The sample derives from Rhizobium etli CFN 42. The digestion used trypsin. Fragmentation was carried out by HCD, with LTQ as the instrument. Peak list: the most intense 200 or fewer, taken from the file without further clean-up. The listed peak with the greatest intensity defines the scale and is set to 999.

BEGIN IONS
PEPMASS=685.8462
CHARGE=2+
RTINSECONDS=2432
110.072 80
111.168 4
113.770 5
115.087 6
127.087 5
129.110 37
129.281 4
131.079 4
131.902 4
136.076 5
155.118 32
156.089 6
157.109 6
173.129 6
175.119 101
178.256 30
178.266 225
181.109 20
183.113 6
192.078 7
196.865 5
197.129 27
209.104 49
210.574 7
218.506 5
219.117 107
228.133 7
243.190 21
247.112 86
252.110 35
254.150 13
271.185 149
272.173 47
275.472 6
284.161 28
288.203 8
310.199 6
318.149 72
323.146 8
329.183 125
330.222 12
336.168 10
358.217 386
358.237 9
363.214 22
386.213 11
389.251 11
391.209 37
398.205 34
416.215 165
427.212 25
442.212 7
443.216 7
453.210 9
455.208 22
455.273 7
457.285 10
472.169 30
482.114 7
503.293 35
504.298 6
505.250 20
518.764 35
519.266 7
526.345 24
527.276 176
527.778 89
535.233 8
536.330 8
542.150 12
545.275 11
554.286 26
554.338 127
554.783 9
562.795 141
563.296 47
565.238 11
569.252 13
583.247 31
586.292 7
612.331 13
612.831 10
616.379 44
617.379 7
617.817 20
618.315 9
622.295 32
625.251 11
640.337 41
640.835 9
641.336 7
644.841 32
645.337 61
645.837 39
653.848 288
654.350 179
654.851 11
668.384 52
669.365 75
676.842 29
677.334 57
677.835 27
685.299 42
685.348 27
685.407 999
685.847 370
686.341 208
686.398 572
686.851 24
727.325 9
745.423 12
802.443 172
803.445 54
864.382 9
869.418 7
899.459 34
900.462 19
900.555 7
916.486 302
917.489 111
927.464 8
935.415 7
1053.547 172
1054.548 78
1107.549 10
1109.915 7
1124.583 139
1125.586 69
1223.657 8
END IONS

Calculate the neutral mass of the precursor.
M = (m/z − 1.00728) × 2 = 1369.678 Da.

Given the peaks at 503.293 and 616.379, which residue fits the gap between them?
Difference 113.086, in line with leucine or isoleucine (L/I) (residue mass 113.084).

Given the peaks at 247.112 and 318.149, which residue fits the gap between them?
With a residue mass of 71.037, alanine (A) matches the gap of 71.037.

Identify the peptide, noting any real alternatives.
M[Oxidation]VAHNGEINTLR
ID confidence: 99%

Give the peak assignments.
110.072 = immonium H | 157.109 = y1-H2O+ | 175.119 = y1+ | 181.109 = int(AH-CO) | 183.113 = b2-CH4SO+ | 209.104 = int(AH) | 219.117 = a2+ | 228.133 = int(IN) | 247.112 = b2+ | 252.110 = int(HN) | 254.150 = b3-CH4SO+ | 288.203 = y2+ | 318.149 = b3+ | 323.146 = int(AHN) | 329.183 = int(INT) | 389.251 = y3+ | 391.209 = b4-CH4SO+ | 427.212 = a4+ | 455.208 = b4+ | 503.293 = y4+ | 504.298 = y4+ 13C | 505.250 = b5-CH4SO+ | 518.764 = y9-NH3++ | 519.266 = y9-NH3++ 13C | 527.276 = y9++ | 527.778 = y9++ 13C | 554.286 = y10-NH3++ | 554.783 = y10-NH3++ 13C | 562.795 = y10++ | 563.296 = y10++ 13C | 569.252 = b5+ | 612.331 = y11++ | 612.831 = y11++ 13C | 616.379 = y5+ | 617.379 = y5+ 13C | 653.848 = parent-CH4SO++ | 654.350 = parent-CH4SO++ 13C | 654.851 = parent-CH4SO++ 13C2 | 676.842 = parent-H2O++ | 677.334 = parent-NH3++ | 677.835 = parent-NH3++ 13C | 685.847 = parent++ | 745.423 = y6+ | 802.443 = y7+ | 803.445 = y7+ 13C | 899.459 = y8-NH3+ | 900.462 = y8-NH3+ 13C | 916.486 = y8+ | 917.489 = y8+ 13C | 1053.547 = y9+ | 1054.548 = y9+ 13C | 1107.549 = y10-NH3+ | 1124.583 = y10+ | 1125.586 = y10+ 13C | 1223.657 = y11+